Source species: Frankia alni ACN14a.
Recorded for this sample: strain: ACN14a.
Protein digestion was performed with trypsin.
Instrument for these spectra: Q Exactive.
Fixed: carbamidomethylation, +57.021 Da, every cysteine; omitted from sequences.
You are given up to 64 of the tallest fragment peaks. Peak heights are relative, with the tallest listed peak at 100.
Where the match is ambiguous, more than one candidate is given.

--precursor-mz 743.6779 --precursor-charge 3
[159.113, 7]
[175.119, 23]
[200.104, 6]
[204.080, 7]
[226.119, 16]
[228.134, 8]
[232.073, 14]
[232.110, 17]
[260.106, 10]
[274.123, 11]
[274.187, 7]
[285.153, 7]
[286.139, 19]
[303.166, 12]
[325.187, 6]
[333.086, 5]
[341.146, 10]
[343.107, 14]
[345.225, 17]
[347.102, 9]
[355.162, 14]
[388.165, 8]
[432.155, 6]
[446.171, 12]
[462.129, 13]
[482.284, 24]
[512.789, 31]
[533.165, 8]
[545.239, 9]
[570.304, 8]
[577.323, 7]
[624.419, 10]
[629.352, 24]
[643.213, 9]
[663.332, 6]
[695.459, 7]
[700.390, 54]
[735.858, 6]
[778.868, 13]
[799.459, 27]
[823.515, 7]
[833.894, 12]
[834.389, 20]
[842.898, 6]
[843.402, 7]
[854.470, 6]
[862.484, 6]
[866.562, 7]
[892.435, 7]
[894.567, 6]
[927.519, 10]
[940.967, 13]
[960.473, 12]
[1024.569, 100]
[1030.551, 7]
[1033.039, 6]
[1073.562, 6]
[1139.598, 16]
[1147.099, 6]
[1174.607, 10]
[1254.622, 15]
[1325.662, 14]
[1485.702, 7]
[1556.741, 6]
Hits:
1. GDLCVQACADDPQVAFHAVR, probability 0.99
Calculated monoisotopic mass: 2228.0103 Da
Intensity explained: 76%
Cleavages seen: 17 of 19
Precursor neutral mass: 2228.012 Da
Residues whose order the peaks leave open: G1-L3
Fragment annotation:
m/z 1024.57: y_9
m/z 700.39: y_6
m/z 512.79: y_9 2+
m/z 799.46: y_7
m/z 482.28: y_4
m/z 629.35: y_5
m/z 175.12: y_1
m/z 834.39: y_15-NH3 2+
m/z 286.14: b_3
m/z 232.11: internal CV-CO
m/z 345.23: y_3
m/z 226.12: internal PQ
m/z 1139.60: y_10
m/z 1254.62: y_11
m/z 1325.66: y_12
m/z 232.07: internal AC
m/z 462.13: internal CADD
m/z 778.87: y_14 2+
m/z 446.17: b_4
m/z 833.89: y_15-H2O 2+
m/z 274.12: internal LC
m/z 341.15: internal DPQ
m/z 260.11: internal CV
m/z 927.52: y_8
m/z 545.24: b_5
m/z 347.10: internal CAD
m/z 570.30: y_10 2+
m/z 228.13: internal VQ
m/z 388.17: internal CVQ
m/z 843.40: y_15 2+ 13C
m/z 1485.70: y_13
m/z 204.08: internal AC-CO
m/z 892.44: y_16 2+
m/z 274.19: y_2
m/z 200.10: internal QA
m/z 663.33: y_12 2+
m/z 842.90: y_15 2+
m/z 325.19: internal PQV
m/z 1556.74: y_14